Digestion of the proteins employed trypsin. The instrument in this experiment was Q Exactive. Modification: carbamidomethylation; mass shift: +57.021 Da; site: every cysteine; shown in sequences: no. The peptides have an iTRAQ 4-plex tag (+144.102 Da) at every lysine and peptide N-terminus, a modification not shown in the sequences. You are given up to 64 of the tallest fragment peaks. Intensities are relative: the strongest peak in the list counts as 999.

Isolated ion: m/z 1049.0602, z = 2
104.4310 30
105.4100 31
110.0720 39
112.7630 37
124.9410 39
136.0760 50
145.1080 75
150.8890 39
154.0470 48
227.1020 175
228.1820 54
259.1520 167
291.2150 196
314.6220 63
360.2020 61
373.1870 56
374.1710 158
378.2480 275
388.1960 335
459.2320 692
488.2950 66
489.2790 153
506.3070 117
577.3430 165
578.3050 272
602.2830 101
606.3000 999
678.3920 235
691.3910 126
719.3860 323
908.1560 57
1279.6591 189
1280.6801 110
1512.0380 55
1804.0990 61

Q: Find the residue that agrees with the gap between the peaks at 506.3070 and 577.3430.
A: A gap of 71.0360 fits alanine (A), residue mass 71.0371.

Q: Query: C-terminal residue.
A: Lysine, K.

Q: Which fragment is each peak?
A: 606.30: b4, 459.23: b3, 388.20: b2, 719.39: b5, 378.25: y2, 578.31: a4, 678.39: y5, 291.22: y1, 1279.66: y10, 227.10: int. PE, 259.15: b1, 577.34: y4, 374.17: int. PEF, 489.28: y3-NH3, 691.39: a5, 506.31: y3, 602.28: int. PEFLD, 145.11: tag ion, 488.30: y3-H2O, 360.20: a2

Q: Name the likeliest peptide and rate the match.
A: NEAFLVPEFLDTAQSK (firm, 99%)

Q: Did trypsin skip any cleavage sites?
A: Count: 0.